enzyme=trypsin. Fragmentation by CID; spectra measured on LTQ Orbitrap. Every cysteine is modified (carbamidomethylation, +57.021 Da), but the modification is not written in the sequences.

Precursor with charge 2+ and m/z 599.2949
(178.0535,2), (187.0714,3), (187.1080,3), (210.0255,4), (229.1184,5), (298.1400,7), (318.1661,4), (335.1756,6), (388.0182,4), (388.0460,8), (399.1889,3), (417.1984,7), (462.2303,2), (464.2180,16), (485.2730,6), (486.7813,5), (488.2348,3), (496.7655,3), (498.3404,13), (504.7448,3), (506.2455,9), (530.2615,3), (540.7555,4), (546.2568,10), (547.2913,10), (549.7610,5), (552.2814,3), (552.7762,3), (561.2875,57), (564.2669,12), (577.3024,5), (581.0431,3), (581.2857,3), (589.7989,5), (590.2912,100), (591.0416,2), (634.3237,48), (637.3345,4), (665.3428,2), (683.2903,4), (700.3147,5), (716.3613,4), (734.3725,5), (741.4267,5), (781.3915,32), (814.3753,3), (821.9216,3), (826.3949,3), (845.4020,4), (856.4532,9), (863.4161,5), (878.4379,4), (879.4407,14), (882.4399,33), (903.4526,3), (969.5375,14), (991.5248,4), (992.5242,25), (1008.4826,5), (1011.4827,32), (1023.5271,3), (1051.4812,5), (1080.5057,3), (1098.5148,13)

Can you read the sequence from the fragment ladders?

From precursor m/z 599.2949 and charge 2+, the neutral mass comes to 1196.575 Da.

y ladder, starting at 19.018 for water plus a proton, read from the C-terminus:
y? 335.1756: +316.1578 = a stretch of undetermined residues
y? 464.2180: +129.0424 = E
y? 577.3024: +113.0844 = L/I
y? 634.3237: +57.0213 = G
y? 781.3915: +147.0678 = F
y? 882.4399: +101.0484 = T
y? 1011.4827: +129.0428 = E
y? 1098.5148: +87.0321 = S
Between the last y ion and the whole peptide (MH+): 99.07 = V

b ions read from the N-terminal end; the starting point is a proton (1.007):
b2 187.1080: +186.1007 = a gap that fits S + V (order open)
b4 417.1984: +230.0904 = a gap that fits E + T, or M + V (order open)
b5 564.2669: +147.0685 = F
b7 734.3725: +170.1056 = a gap that fits A + V, or G + L/I (order open)
b8 863.4161: +129.0436 = E
b10 1051.4812: +188.0651 = a gap that fits G + M, or S + T (order open)
Between the last b ion and the whole peptide (MH+ - H2O): 128.09 = K

Together the steps give VSETFGLE[188.0651 Da]K, with each open stretch written as its mass. Read L as L or I.

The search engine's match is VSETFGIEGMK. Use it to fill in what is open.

188.0651: GM, 188.062 by calculation
Total: 1196.575 Da calculated, 1196.575 Da from the precursor.

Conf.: 0.99
Peaks accounted for: internal EG (187.0714), b(2) (187.1080), b(3)-H2O (298.1400), y(3) (335.1756), b(4)-H2O (399.1889), b(4) (417.1984), y(4) (464.2180), y(9) 2+ (506.2455), y(10)-H2O 2+ (540.7555), b(5)-H2O (546.2568), y(10) 2+ (549.7610), b(5) (564.2669), y(5) (577.3024), precursor-H2O 2+ (590.2912), y(6) (634.3237), b(7)-H2O (716.3613), b(7) (734.3725), y(7) (781.3915), b(8)-H2O (845.4020), b(8) (863.4161), y(8) (882.4399), y(9) (1011.4827), b(10) (1051.4812), y(10)-H2O (1080.5057), y(10) (1098.5148)